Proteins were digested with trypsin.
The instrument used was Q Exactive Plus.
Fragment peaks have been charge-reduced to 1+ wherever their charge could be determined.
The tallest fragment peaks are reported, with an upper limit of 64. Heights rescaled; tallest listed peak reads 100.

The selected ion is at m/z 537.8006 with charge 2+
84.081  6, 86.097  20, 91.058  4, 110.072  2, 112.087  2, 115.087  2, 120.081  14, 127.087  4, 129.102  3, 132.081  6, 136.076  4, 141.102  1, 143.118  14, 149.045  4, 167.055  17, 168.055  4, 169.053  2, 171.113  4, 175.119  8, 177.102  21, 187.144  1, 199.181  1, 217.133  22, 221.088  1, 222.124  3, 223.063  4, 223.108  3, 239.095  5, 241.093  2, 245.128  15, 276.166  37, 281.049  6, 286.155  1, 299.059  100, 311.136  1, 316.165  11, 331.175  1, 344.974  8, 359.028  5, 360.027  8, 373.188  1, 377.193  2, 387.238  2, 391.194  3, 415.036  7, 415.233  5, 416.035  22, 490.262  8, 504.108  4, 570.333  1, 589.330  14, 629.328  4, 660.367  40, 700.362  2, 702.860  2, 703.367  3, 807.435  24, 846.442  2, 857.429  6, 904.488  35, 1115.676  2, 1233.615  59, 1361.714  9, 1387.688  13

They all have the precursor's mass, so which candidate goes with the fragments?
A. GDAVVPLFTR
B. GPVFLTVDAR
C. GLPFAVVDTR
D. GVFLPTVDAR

Choice C (GLPFAVVDTR).

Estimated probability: 99%
Explained peaks: {"imm. L/I": 86.097, "imm. R-NH3": 112.087, "imm. F": 120.081, "a2": 143.118, "b2": 171.113, "y1": 175.119, "y2": 276.166, "int PFA": 316.165, "a4": 387.238, "y3": 391.194, "b4": 415.233, "y4": 490.262, "y5": 589.330, "int PFAVVD": 629.328, "y6": 660.367, "y7": 807.435, "y8": 904.488}